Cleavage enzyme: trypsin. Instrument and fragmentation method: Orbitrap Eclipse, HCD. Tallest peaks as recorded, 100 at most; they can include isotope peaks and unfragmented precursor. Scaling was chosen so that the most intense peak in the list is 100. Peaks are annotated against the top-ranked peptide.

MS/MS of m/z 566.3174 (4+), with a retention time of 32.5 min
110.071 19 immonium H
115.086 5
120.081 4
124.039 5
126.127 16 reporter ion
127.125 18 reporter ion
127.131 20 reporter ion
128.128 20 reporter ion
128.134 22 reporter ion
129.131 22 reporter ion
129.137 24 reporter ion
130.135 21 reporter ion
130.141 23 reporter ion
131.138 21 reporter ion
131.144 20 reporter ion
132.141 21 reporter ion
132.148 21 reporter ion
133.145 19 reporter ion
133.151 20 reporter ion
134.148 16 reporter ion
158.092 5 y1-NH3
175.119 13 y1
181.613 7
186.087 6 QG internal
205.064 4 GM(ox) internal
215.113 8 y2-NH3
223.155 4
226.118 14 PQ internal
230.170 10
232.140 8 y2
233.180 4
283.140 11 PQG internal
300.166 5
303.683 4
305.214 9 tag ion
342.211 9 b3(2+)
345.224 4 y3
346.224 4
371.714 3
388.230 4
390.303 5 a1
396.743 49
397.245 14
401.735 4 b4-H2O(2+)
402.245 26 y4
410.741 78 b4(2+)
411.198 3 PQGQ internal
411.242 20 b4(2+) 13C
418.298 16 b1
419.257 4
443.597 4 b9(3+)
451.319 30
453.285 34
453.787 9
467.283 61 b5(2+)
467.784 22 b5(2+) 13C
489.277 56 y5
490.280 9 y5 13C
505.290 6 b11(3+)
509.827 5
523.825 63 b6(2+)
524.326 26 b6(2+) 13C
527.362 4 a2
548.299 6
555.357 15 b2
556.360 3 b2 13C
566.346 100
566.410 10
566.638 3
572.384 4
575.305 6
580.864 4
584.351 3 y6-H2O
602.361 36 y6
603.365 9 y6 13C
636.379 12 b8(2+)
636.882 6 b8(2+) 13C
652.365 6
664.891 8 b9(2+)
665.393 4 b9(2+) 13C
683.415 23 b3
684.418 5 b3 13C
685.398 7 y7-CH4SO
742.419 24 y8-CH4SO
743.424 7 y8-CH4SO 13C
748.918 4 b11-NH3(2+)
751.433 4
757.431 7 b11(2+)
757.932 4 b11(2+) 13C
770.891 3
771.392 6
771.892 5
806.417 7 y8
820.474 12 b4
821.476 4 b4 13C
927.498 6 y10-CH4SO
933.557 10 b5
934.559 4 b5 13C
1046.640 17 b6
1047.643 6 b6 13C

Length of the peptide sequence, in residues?
18 amino acid residues.

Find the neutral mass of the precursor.
2261.240 Da, found by subtracting 1.00728 from the m/z and multiplying the difference by 4.

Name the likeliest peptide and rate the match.
(tmtpro)-IHQHILPQGQGM(ox)LSGIGR
Est. probability: 99%